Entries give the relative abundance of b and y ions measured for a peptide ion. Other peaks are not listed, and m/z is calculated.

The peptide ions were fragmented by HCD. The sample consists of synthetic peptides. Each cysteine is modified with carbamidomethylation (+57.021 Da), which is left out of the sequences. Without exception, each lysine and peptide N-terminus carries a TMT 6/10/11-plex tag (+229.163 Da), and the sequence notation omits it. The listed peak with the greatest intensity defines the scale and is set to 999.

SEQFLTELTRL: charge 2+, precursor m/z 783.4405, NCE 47
288.203 (110) y2, 317.202 (250) b1, 389.251 (260) y3, 446.245 (500) b2, 502.335 (150) y4, 574.303 (999) b3, 631.377 (40) y5, 721.372 (709) b4, 732.425 (100) y6, 834.456 (250) b5,
845.509 (50) y7, 935.504 (120) b6, 1064.546 (170) b7

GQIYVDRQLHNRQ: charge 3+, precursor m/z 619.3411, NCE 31
147.076 (100) y1, 277.643 (30) y4^2+, 303.178 (40) y2, 415.250 (90) b2, 417.220 (90) y3, 476.265 (999) y7^2+, 528.334 (190) b3, 531.301 (250) b7^2+, 554.279 (110) y4, 583.313 (40) y9^2+,
595.330 (120) b8^2+, 651.872 (140) b9^2+, 664.845 (40) y10^2+, 667.363 (90) y5, 691.398 (110) b4, 720.401 (170) b10^2+, 721.387 (80) y11^2+, 777.423 (140) b11^2+, 790.466 (80) b5, 795.422 (160) y6,
905.493 (380) b6

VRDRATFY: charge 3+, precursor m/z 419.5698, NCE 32
182.081 (999) y1, 243.174 (100) b2^2+, 300.687 (342) b3^2+, 329.150 (171) y2, 329.239 (43) b1, 378.738 (100) b4^2+, 464.780 (171) b6^2+, 538.314 (171) b7^2+, 600.367 (43) b3, 657.336 (114) y5,
772.362 (43) y6